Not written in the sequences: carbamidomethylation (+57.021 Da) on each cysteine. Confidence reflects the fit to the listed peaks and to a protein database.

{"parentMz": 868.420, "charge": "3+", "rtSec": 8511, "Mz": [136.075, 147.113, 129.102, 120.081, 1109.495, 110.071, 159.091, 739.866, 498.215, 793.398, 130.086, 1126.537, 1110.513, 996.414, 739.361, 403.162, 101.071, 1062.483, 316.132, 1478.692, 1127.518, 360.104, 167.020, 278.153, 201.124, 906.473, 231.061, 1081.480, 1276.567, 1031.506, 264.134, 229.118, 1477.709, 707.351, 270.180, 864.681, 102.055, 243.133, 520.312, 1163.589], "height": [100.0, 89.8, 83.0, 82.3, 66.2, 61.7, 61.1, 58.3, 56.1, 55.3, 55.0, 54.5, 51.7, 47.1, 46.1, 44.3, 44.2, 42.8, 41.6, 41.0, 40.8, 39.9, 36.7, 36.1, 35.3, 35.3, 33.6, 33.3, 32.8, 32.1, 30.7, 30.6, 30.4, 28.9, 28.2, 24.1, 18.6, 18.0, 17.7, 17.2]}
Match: QYQAAAHQDIPAM[Oxidation]QQLSEWLMK, possible
Observed mass: 2602.238 Da
Labelled peaks:
imm. Y: 136.075
y1: 147.113
y1-H2O: 129.102
b10-NH3: 1109.495
imm. H: 110.071
imm. W: 159.091
y12(2+) M+1: 739.866
b9-H2O(2+): 498.215
y6: 793.398
y1-NH3: 130.086
b10: 1126.537
b9-NH3: 996.414
y12(2+): 739.361
b3-NH3: 403.162
a1: 101.071
int(EW): 316.132
y2: 278.153
int(LS): 201.124
y7: 906.473
a2: 264.134
int(DI): 229.118
y12: 1477.709
imm. E: 102.055

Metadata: The sample comes from Homo sapiens. The sample: method: Q Exactive, LC-MS/MS. Digestion was done with trypsin. Fragmentation = HCD.